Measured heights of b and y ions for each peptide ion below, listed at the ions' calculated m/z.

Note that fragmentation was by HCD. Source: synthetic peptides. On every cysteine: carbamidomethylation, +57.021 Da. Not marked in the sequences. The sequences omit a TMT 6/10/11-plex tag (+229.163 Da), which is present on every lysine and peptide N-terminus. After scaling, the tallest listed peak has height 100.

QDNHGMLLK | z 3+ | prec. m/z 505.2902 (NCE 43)
362.682  72 (b4++)
376.276  100 (y1)
391.193  96 (b5++)
456.713  7 (b6++)
464.286  2 (y6++)
473.256  21 (b2)
489.360  78 (y2)
513.255  1 (b7++)
587.299  79 (b3)
602.444  37 (y3)
724.358  3 (b4)
733.484  11 (y4)
781.379  4 (b5)
790.506  15 (y5)
912.419  2 (b6)

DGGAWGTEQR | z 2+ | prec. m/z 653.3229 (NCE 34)
175.119  42 (y1)
303.178  100 (y2)
345.197  46 (b1)
402.219  8 (b2)
432.220  3 (y3)
459.240  10 (b3)
530.277  45 (b4)
533.268  3 (y4)
590.289  13 (y5)
716.357  34 (b5)
773.378  28 (b6)
776.369  12 (y6)
847.406  6 (y7)
874.426  25 (b7)
904.427  6 (y8)
961.449  69 (y9)
1003.468  62 (b8)
1131.527  16 (b9)

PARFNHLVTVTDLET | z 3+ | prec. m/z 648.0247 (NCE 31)
120.066  7 (y1)
249.108  3 (y2)
476.769  5 (b6++)
533.311  12 (b7++)
582.846  22 (b8++)
633.369  22 (b9++)
682.904  12 (b10++)
733.427  6 (b11++)
790.941  100 (b12++)
847.483  11 (b13++)
912.004  4 (b14++)

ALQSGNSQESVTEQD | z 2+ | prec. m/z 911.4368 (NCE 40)
134.045  20 (y1)
262.103  42 (y2)
301.207  55 (b1)
414.291  68 (b2)
542.350  100 (b3)
629.382  52 (b4)
686.403  49 (b5)
800.446  75 (b6)
887.478  39 (b7)
1015.537  27 (b8)
1144.580  30 (b9)
1231.612  24 (b10)

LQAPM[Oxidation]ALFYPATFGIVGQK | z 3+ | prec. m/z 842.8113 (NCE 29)
343.254  30 (b1)
376.276  82 (y1)
504.334  29 (y2)
542.350  23 (b3)
561.356  96 (y3)
623.871  22 (y10++)
660.424  66 (y4)
705.403  11 (y11++)
773.508  27 (y5)
786.438  17 (b5)
830.530  55 (y6)
857.475  42 (b6)
970.559  37 (b7)
977.598  30 (y7)
1078.646  15 (y8)
1117.628  83 (b8)
1246.736  64 (y10)
1280.691  100 (b9)
1409.799  10 (y11)

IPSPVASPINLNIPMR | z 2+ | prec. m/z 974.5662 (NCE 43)
175.119  24 (y1)
306.159  1 (y2)
343.254  100 (b1)
403.212  43 (y3)
440.307  6 (b2)
516.296  13 (y4)
527.339  13 (b3)
534.305  1 (y9++)
630.339  9 (y5)
723.460  6 (b5)
743.423  9 (y6)
794.497  6 (b6)
857.466  9 (y7)
881.529  9 (b7)
970.550  3 (y8)
1067.603  27 (y9)
1154.635  15 (y10)
1205.709  2 (b10)
1225.672  20 (y11)
1324.741  5 (y12)
1421.793  12 (y13)
1508.825  3 (y14)
1605.878  32 (y15)

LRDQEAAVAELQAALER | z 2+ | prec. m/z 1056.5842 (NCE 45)
175.119  100 (y1)
304.162  12 (y2)
343.254  34 (b1)
417.246  9 (y3)
488.283  9 (y4)
499.355  20 (b2)
556.817  65 (b8++)
559.320  12 (y5)
592.335  62 (b9++)
614.382  32 (b3)
656.857  87 (b10++)
687.378  8 (y6)
713.399  11 (b11++)
742.441  4 (b4)
777.428  10 (b12++)
800.462  26 (y7)
812.946  3 (b13++)
871.484  20 (b5)
929.505  6 (y8)
942.521  15 (b6)
969.528  3 (b16++)
1000.542  9 (y9)
1013.558  29 (b7)
1099.611  9 (y10)
1112.626  16 (b8)
1170.648  9 (y11)
1183.663  14 (b9)
1241.685  13 (y12)
1312.706  40 (b10)
1370.727  4 (y13)
1425.790  7 (b11)
1498.786  11 (y14)
1553.849  3 (b12)
1613.813  6 (y15)

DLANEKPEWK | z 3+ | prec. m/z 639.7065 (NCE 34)
345.197  32 (b1)
346.202  3 (y3++)
376.276  18 (y1)
394.729  3 (y4++)
458.281  15 (b2)
529.318  13 (b3)
562.355  32 (y2)
565.335  100 (b6++)
573.358  47 (y5++)
613.861  3 (b7++)
637.879  9 (y6++)
643.361  11 (b4)
678.382  35 (b8++)
691.398  5 (y3)
694.901  12 (y7++)
730.419  14 (y8++)
771.422  11 (b9++)
772.404  22 (b5)
786.961  23 (y9++)
788.450  63 (y4)

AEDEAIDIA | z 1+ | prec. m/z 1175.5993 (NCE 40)
301.207  29 (b1)
430.250  23 (b2)
545.277  100 (b3)
674.319  64 (b4)
745.357  25 (b5)
858.441  4 (b6)
973.468  9 (b7)